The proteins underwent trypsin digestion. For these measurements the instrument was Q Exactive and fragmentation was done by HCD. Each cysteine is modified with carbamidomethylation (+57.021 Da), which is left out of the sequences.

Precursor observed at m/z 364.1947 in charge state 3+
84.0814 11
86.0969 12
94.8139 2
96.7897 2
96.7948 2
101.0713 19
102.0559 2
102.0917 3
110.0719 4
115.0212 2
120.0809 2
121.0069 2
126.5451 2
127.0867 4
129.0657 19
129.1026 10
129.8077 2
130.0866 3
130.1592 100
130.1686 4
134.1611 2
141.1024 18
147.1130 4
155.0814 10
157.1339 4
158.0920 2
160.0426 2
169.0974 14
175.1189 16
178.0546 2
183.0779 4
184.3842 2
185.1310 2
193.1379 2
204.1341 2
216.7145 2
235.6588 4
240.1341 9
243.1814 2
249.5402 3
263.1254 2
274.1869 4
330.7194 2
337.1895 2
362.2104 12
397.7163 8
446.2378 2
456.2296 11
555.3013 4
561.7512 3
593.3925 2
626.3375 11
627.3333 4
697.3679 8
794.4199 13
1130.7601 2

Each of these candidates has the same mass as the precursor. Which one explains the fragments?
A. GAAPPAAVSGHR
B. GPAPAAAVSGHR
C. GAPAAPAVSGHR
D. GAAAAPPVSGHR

Choose A, GAAPPAAVSGHR.

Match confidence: good
Interpreted peaks:
101.0713 → a2+
110.0719 → imm(H)
129.0657 → b2+
158.0920 → y1-NH3+
175.1189 → y1+
240.1341 → int. AAP
397.7163 → y8++
446.2378 → y9++
456.2296 → y4+
555.3013 → y5+
626.3375 → y6+
697.3679 → y7+
794.4199 → y8+